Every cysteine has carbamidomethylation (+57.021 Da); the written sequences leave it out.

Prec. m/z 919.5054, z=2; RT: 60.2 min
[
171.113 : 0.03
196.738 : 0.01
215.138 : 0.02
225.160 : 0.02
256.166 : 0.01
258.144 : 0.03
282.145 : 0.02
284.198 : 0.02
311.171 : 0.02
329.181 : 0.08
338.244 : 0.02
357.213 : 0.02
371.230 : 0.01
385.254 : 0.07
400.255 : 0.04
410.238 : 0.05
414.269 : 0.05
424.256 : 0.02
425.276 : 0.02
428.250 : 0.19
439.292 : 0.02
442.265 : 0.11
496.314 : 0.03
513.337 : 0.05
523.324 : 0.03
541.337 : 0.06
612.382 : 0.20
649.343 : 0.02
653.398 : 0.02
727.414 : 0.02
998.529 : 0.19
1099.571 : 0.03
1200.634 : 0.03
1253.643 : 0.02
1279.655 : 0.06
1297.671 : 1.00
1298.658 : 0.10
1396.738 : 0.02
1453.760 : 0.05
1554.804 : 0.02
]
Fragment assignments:
385.254  y3
612.382  y6
727.414  y7
998.529  y10
1099.571  y11
1200.634  y12
1297.671  y13
649.343  y13^2+
1396.738  y14
1554.804  y16
171.113  b2
284.198  b3
442.265  b5
541.337  b6
1453.760  b16
1279.655  y13-18
424.256  b5-18
523.324  b6-18
414.269  a5
513.337  a6
215.138  internal-IT
258.144  internal-TGV
371.230  internal-ITGV
Possible sequences:
- VAITGVPTTPSSN(+0.98)GAVPLR - 99%
Modified residues: deamidation on N13
Molecular formula: C80H136N22O27
Monoisotopic mass: 1836.9945 Da
Backbone bonds with an ion: 10 of 18
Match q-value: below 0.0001
From protein: tyrosinase (SMACR_01459, A0A8S8ZTB1)
Organism: Sordaria macrospora
Stretches of unproven order: V1-A2, T4-G5, P10-S12, G14-V16, P17-R19

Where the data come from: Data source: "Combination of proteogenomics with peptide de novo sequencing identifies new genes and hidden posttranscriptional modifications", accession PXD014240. The sample derives from Sordaria macrospora. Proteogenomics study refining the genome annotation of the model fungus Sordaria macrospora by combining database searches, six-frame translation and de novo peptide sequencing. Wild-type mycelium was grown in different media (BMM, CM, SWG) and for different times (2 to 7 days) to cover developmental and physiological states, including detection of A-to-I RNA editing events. Recorded for this sample: strain: R19027 (wild type); genotype: wild type; genome: PRJNA391581; material: mycelium; time: 7 days; medium: BMM liquid medium; method: trypsin digestion, pH 8. Enzymatic digestion was performed using trypsin.